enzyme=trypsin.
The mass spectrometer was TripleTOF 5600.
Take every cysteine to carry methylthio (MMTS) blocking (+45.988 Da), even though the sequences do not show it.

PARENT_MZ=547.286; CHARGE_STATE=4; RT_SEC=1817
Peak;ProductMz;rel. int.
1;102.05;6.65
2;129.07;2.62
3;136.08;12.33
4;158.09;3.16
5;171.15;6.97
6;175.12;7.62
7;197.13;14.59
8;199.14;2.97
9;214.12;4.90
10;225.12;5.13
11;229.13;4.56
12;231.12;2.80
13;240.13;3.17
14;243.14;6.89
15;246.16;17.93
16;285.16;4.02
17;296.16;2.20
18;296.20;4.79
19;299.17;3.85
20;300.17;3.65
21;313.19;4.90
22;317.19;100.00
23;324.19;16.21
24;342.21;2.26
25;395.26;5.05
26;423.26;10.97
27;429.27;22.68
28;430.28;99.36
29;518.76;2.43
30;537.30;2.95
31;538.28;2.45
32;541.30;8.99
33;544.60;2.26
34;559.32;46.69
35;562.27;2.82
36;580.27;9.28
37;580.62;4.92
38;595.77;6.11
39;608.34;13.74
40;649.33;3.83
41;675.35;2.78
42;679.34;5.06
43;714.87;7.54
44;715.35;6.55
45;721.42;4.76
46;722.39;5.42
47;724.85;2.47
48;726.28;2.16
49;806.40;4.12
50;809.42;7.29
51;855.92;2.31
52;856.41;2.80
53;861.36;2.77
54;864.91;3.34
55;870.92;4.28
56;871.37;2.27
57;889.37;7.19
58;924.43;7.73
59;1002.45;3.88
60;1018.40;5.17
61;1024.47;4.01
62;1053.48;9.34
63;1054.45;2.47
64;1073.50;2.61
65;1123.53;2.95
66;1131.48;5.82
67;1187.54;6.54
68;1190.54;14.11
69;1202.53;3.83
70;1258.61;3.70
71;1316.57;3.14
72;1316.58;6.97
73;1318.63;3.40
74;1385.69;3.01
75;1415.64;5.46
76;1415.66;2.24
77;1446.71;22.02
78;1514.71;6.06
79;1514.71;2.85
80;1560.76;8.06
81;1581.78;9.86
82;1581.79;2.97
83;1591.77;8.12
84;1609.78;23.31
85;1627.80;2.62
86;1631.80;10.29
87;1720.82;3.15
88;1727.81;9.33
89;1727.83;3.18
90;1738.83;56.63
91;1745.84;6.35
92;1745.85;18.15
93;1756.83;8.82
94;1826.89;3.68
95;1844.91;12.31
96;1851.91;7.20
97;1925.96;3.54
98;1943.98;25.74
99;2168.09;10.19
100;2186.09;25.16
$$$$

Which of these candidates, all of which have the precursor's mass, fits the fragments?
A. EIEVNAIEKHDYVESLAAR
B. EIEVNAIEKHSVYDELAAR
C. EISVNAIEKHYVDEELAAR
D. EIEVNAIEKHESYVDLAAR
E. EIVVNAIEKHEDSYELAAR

Answer: E (EIVVNAIEKHEDSYELAAR). The matched b and y ions number 7 for A, 10 for B, 10 for C, 7 for D and 22 for E.

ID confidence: high, 99%
Assigned peaks:
102.05 → a1
136.08 → Imm-Y
158.09 → y1-NH3
171.15 → int(VV-CO)
175.12 → y1
199.14 → int(VV)
214.12 → int(VN)
225.12 → b2-H2O
229.13 → y2-NH3
243.14 → b2
246.16 → y2
285.16 → int(VNA)
299.17 → int(NAI)
300.17 → y3-NH3
313.19 → int(VVN)
317.19 → y3
324.19 → b3-H2O
342.21 → b3
423.26 → b4-H2O
430.28 → y4
537.30 → b5-H2O
538.28 → b5-NH3
541.30 → y5-H2O
544.60 → y14+++
559.32 → y5
595.77 → y10++
608.34 → b6-H2O
715.35 → y12-H2O++
721.42 → b7-H2O
722.39 → y6
809.42 → y7
864.91 → y15-NH3++
924.43 → y8
1053.48 → y9
1190.54 → y10
1318.63 → y11
1446.71 → b13-H2O
1560.76 → y13
1609.78 → b14-H2O
1627.80 → b14
1631.80 → y14
1727.83 → y15-H2O
1738.83 → b15-H2O
1745.85 → y15
1756.83 → b15
1826.89 → y16-H2O
1844.91 → y16
1851.91 → b16-H2O
1925.96 → y17-H2O
1943.98 → y17
2186.09 → precursor